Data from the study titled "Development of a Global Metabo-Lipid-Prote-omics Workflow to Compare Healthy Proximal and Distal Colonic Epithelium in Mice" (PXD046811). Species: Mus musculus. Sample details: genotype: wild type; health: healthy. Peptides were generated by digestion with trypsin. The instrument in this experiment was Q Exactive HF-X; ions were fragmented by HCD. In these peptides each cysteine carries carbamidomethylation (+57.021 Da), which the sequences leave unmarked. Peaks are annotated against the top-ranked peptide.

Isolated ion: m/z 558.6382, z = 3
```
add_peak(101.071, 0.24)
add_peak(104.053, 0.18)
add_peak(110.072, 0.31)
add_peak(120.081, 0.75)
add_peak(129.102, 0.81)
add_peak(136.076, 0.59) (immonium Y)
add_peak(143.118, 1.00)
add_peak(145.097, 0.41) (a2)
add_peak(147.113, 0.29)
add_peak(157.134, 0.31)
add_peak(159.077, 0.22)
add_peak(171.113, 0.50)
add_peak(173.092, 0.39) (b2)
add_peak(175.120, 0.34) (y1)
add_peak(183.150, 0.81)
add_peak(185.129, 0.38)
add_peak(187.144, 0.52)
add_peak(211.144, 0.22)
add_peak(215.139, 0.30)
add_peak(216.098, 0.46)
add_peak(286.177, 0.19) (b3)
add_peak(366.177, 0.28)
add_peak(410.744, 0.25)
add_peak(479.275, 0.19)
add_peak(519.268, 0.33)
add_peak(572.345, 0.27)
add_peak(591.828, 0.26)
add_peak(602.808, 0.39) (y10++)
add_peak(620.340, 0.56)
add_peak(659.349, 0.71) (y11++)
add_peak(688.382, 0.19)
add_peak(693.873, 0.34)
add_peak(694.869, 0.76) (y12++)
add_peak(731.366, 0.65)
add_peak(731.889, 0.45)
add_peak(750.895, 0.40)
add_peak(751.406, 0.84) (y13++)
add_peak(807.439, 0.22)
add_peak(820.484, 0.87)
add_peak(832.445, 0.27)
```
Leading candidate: TALALLDRPNEYAAR
Reliability: 0.90
Modified residues: none | Monoisotopic mass: 1672.8897 Da | Bonds covered: 5 of 14 | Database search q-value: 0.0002 | Organism: Mus musculus | Neutral mass: 1672.893 Da | Residues whose order the peaks leave open: T1-A2, L6-A14